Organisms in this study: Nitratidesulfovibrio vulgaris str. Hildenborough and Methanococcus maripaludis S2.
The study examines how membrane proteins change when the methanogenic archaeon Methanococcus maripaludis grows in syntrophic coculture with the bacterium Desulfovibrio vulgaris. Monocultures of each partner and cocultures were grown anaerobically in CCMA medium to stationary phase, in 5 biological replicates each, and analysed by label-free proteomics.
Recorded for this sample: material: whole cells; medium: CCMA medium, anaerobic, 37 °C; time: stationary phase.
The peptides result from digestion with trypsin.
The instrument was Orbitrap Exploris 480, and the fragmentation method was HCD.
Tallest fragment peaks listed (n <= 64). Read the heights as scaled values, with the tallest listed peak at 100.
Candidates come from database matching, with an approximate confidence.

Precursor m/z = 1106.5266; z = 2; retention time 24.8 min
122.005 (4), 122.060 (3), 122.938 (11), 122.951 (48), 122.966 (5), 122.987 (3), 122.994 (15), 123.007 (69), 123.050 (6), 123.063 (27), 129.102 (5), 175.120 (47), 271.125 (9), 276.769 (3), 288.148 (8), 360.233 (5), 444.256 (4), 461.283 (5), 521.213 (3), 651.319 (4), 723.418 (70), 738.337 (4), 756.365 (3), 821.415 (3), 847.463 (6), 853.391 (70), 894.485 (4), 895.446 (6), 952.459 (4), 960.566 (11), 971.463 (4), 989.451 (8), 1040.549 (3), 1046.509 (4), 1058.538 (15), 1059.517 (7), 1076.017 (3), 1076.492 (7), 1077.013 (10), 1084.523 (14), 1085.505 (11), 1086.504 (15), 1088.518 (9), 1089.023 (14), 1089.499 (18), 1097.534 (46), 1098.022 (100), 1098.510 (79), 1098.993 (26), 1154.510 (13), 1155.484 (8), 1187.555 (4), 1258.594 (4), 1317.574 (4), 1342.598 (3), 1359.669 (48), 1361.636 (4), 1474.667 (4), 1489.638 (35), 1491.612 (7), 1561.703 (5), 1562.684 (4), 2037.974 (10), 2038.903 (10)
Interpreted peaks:
- 175.120: y1
- 360.233: y3
- 461.283: y4
- 723.418: y6
- 895.446: y8
- 1058.538: y9
- 1187.555: y10
- 1258.594: y11
- 1359.669: y12
- 1474.667: y13
- 1561.703: y14
- 288.148: b2
- 651.319: b5
- 853.391: b7
- 1154.510: b10
- 1317.574: b11
- 1489.638: b13
- 444.256: y4-17
- 821.415: y7-17
- 271.125: b2-17
- 521.213: b4-17
- 1097.534: parent-18^2+
- 1098.022: parent-17^2+
Putative peptide: MRYSISDTAEYGDYVTGKR
Reliability: 0.99
Chemical formula: C95H146N26O33S | Calculated monoisotopic mass: 2211.0266 Da | Precursor error: +5.4 ppm | Explained intensity: 50% | Backbone bonds with an ion: 12 of 18 | From protein: Ketol-acid reductoisomerase (NADP(+)) (ilvC, Q72CA6) | Location: 246-264 | Order taken from the database: M1-R2, Y3-I5, G12-D13, Y14-V15, G17-K18